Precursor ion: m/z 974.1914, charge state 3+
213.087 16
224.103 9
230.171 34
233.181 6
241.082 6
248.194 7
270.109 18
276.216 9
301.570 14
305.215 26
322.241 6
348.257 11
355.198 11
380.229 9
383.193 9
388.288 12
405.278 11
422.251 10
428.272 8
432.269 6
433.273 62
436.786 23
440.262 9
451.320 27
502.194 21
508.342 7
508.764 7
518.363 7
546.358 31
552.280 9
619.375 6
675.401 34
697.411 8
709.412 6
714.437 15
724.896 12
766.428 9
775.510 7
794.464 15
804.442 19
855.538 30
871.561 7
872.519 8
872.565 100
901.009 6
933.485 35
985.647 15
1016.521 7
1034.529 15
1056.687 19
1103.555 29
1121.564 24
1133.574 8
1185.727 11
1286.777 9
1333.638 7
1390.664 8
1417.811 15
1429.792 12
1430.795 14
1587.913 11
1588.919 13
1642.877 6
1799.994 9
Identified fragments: 451.320 y(1) +K[TMTpro] | 775.510 y(4) +PAR | 872.565 y(5) +P | 436.786 y(5) 2+ | 985.647 y(6) +L | 1056.687 y(7) +A | 1185.727 y(8) +E | 1286.777 y(9) +T | 1417.811 y(10) +M | 709.412 y(10) 2+ | 1587.913 y(12) +GI | 794.464 y(12) 2+ | 1799.994 y(14) +PD | 433.273 b(1) +[TMTpro]-Q | 546.358 b(2) +L | 675.401 b(3) +E | 804.442 b(4) +E | 933.485 b(5) +E | 1034.529 b(6) +T | 1121.564 b(7) +S | 1333.638 b(9) +PD | 1390.664 b(10) +G | 855.538 y(5)-NH3 | 428.272 y(5)-NH3 2+ | 1016.521 b(6)-H2O | 1103.555 b(7)-H2O | 405.278 a(1) | 518.363 a(2) | 213.087 int. PD | 270.109 int. PDG | 383.193 int. PDGI | 422.251 int. PPAR | 305.215 whole tag | 1588.919 y(12) 13C
Peptide: [TMTpro]-QLEEETSPDGIMTEALPPARK[TMTpro]
Estimated confidence: 99%
PTMs: a TMTpro tag on the N-terminus and a TMTpro tag on K21; Elemental formula: C114[13C]14H212N28[15N]4O42S; Stretches of unproven order: P8-D9, P18-R20

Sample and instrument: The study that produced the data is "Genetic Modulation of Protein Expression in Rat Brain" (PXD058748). The sample is from Rattus norvegicus. Recorded for this sample: material: whole brain. Protein digestion was performed with trypsin. MS/MS on Orbitrap Fusion, fragmentation by HCD.